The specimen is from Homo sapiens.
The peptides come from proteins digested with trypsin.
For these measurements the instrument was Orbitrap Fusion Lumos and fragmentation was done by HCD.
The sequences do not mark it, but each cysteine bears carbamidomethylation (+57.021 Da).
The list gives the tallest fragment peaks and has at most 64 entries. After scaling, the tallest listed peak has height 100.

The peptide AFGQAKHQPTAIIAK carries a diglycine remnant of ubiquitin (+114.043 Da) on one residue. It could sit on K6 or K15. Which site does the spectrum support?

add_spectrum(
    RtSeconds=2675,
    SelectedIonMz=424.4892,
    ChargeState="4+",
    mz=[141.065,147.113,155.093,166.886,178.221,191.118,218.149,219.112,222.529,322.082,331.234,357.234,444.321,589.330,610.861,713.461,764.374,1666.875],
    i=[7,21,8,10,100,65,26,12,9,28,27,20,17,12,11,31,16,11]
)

With the modification at K6, the peptide reads AFGQAK[GG]HQPTAIIAK. Placement on K6 fits y2 at 218.149, y3 at 331.234 and y7 at 713.461; placement on K15 does not.

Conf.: 0.99
Explained peaks:
| m/z | ion |
|---|---|
| 147.113 | y1 |
| 218.149 | y2 |
| 331.234 | y3 |
| 444.321 | y4 |
| 713.461 | y7 |
| 357.234 | y7²⁺ |
| 610.861 | y10²⁺ |
| 219.112 | b2 |
| 191.118 | a2 |